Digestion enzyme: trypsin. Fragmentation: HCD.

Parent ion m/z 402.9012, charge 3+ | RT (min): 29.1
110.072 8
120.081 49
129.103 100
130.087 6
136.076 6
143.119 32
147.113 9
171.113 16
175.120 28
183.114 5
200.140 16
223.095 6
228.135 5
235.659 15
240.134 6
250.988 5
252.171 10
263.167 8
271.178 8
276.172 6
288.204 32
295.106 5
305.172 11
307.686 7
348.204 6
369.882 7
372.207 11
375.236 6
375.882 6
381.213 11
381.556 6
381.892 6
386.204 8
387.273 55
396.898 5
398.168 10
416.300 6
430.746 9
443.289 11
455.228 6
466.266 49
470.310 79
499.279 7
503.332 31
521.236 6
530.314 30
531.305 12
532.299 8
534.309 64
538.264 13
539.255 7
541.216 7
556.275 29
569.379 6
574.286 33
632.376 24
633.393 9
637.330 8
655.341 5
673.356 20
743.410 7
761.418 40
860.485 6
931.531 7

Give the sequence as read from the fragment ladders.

The precursor has m/z 402.9012 and charge 3+, which gives a neutral mass of 1205.682 Da.

y ladder, read from the C-terminal end, beginning with water plus a proton (19.018):
y1 147.113: +128.095 = K
y3 416.300: +269.187 = a gap, perhaps L/I + R
y4 503.332: +87.032 = S
y5 632.376: +129.044 = E
y6 761.418: +129.042 = E
y7 860.485: +99.067 = V
y8 931.531: +71.046 = A
MH+ minus the last y ion: 275.16 = a gap, perhaps F + K

Reading, N- to C-terminus: <gap 275.16>AVEES<gap 269.187>K (unresolved stretches are given as masses).

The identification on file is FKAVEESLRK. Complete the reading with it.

275.16: FK, 275.163 by calculation
269.187: LR, 269.185 by calculation
Calculated mass 1205.677 Da; observed 1205.682 Da.

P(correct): 0.99
Assignments: 120.081 F immonium, 129.103 y1-H2O, 130.087 y1-NH3, 147.113 y1, 200.140 y3-NH3²⁺, 252.171 y4²⁺, 276.172 b2, 307.686 y5-H2O²⁺, 372.207 y6-H2O²⁺, 381.213 y6²⁺, 396.898 precursor-H2O³⁺, 416.300 y3, 430.746 y7²⁺, 466.266 y8²⁺, 503.332 y4, 530.314 y9²⁺, 632.376 y5, 743.410 y6-H2O, 761.418 y6, 860.485 y7, 931.531 y8